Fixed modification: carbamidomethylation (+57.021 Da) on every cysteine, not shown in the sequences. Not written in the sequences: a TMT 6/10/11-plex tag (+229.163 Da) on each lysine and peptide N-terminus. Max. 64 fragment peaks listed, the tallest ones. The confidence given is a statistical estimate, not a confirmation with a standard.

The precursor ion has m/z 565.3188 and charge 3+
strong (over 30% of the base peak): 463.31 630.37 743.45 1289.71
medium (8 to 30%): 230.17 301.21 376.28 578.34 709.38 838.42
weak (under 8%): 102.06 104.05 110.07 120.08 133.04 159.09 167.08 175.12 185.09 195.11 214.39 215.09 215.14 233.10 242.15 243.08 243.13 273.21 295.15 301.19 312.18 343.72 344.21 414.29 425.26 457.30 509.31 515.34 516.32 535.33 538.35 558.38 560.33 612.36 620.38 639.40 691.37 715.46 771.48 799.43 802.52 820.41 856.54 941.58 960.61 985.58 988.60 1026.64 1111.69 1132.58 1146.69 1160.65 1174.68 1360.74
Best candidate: AITDIIEMDSK (99%)
Modifications: only the fixed ones | Formula: C68[13C]8H130N14[15N]2O24S | Monoisotopic mass: 1692.9374 Da | Precursor mass error: -1.6 ppm | Explained intensity: 66% | Cleavages seen: 10 of 10 | Protein match: Rab5 GDP/GTP exchange factor (RABGEF1, Q9UJ41) | Position in protein: 271-281 | Taxon: Homo sapiens | Precursor neutral mass: 1692.935 Da | Order not fixed by the main ion series: none
Peak assignments: 376.28 -> y1; 463.31 -> y2; 578.34 -> y3; 709.38 -> y4; 838.42 -> y5; 301.21 -> b1; 414.29 -> b2; 515.34 -> b3; 630.37 -> b4; 743.45 -> b5; 856.54 -> b6; 985.58 -> b7; 560.33 -> y3-H2O; 691.37 -> y4-H2O; 820.41 -> y5-H2O; 612.36 -> b4-H2O; 273.21 -> a1; 715.46 -> a5; 215.14 -> internal IT; 243.13 -> internal IE; 102.06 -> imm E; 104.05 -> imm M; 230.17 -> whole tag

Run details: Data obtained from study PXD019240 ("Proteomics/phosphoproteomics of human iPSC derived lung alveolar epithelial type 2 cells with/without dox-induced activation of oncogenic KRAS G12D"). Sample organism: Homo sapiens. Experimental condition: strain: iPSC line with NKX2-1 GFP and SFTPC tdTomato reporters; material: iPSC-derived alveolar epithelial type 2 cells; genotype: doxycycline-inducible KRAS G12D in AAVS1; extract: whole proteome; tmt mix: doxycycline vs vehicle. The peptides result from digestion with trypsin. Source instrument: Q Exactive HF-X. Processing: isotope clusters collapsed and converted to charge 1; other peaks left as measured.